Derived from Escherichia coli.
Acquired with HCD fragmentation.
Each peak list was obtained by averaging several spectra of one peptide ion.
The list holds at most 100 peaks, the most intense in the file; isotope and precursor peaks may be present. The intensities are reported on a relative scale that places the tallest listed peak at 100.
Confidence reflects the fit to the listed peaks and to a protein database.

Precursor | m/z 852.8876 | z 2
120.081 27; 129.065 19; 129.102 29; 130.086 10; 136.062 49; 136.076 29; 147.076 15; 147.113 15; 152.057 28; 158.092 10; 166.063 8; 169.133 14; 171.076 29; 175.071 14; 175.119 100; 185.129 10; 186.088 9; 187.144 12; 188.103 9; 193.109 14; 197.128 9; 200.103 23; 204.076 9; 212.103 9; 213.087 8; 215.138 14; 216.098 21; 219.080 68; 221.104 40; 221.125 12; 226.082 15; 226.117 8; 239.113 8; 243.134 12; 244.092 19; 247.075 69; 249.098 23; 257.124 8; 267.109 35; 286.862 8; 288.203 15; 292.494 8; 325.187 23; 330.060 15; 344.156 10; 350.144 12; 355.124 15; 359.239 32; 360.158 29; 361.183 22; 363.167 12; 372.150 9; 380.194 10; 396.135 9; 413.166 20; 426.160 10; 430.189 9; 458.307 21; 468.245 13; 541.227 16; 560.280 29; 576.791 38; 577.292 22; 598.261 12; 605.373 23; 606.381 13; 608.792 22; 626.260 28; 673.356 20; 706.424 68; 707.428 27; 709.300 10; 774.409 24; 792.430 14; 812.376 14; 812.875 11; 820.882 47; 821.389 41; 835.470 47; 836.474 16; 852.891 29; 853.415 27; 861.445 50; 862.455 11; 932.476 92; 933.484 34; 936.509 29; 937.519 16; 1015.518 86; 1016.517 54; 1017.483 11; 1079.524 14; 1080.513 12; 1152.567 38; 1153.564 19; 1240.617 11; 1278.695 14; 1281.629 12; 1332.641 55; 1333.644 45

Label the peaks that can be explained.
y1 +R at 175.119, y3 +GE at 361.183, y5 +AQ at 560.280, y6 +L at 673.356, y7 +T at 774.409, y8 +S at 861.445, y9 +A at 932.476, y10 +M[+15.9949] at 1079.524, b2 +DM at 247.075, b3 +L at 360.158, b5 +EH at 626.260, y1-NH3 at 158.092, y3-NH3 at 344.156, y10-CH4SO at 1015.518, y11-CH4SO at 1152.567, y12-CH4SO at 1281.629, b6-CH4SO at 709.300, a2 at 219.080, a5 at 598.261, precursor-CH4SO^2 at 820.882, precursor^2 at 852.891, internal AQG at 257.124, internal LEH at 380.194, precursor-CH4SO^2+i at 821.389, y8+i at 862.455, y9+i at 933.484, y10-CH4SO+i at 1016.517, y10+i at 1080.513, y11-CH4SO+i at 1153.564

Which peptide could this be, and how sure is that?
DMLEHM[+15.9949]ASTLAQGER
Assignment confidence: 99%